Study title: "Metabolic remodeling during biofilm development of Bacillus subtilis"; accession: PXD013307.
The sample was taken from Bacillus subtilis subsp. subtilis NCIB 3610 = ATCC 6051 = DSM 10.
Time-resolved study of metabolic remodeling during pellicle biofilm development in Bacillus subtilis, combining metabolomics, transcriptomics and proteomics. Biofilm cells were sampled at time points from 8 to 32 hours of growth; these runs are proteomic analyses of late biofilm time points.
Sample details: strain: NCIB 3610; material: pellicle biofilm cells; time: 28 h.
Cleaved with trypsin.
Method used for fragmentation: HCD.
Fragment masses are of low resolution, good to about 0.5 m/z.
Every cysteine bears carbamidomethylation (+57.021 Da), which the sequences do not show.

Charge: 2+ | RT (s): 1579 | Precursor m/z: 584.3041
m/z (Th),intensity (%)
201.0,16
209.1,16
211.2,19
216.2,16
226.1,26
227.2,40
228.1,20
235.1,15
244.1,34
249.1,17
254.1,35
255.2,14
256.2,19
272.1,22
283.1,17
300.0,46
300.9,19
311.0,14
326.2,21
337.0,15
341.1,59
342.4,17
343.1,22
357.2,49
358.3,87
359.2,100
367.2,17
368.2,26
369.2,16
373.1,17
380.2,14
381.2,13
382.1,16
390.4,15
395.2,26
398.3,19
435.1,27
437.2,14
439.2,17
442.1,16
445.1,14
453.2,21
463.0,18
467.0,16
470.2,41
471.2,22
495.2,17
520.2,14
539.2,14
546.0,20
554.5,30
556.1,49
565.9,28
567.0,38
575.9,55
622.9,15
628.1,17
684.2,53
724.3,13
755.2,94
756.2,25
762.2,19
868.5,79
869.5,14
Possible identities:
  EGILAVDEHGK [very high]
Modifications: none
Intensity explained: 26%
Backbone bonds with an ion: 5 of 10
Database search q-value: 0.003
Source protein: Sensor histidine kinase MalK (malK, O05250)
Position in protein: 223-233
Observed mass: 1166.594 Da
Residues the ladder does not order: E1-I3, V6-D7, H9-K11
Fragment matches:
y3+ 341.1
y4+ 470.2
y6+ 684.2
y7+ 755.2
y8+ 868.5
b3+ 300.0
b4-H2O+ 395.2
a3+ 272.1
y7+ iso1 756.2
y8+ iso1 869.5